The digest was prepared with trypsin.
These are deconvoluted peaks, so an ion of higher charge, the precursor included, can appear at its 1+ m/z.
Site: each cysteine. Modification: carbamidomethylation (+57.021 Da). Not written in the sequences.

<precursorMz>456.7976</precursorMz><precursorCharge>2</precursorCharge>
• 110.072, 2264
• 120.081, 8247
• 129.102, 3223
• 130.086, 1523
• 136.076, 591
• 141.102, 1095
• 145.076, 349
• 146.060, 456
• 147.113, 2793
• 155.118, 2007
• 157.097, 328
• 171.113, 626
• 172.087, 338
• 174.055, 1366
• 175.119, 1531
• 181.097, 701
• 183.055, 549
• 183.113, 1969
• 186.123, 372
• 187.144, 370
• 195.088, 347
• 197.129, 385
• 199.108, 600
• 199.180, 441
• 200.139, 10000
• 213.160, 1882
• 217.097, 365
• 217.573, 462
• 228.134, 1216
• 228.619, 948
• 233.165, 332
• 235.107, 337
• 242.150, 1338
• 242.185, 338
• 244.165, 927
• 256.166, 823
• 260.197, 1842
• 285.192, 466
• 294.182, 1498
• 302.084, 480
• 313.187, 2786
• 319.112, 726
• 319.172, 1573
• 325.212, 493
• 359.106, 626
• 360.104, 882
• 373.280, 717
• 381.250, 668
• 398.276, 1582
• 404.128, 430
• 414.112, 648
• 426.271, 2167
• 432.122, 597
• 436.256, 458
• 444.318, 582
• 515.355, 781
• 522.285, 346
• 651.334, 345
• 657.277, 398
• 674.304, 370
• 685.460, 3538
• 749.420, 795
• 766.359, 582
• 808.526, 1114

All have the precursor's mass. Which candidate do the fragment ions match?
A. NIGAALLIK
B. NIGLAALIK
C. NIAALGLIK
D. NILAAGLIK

Option B: NIGLAALIK. Ion matches (b and y): 5 for A, 7 for B, 5 for C and 5 for D.

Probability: 0.99
Labelled peaks: 147.113 -> y1, 260.197 -> y2, 373.280 -> y3, 444.318 -> y4, 515.355 -> y5, 685.460 -> y7, 228.134 -> b2, 129.102 -> y1-H2O, 130.086 -> y1-NH3, 242.185 -> y2-H2O, 200.139 -> a2, 242.150 -> int. GLA, 256.166 -> int. LAA, 313.187 -> int. GLAA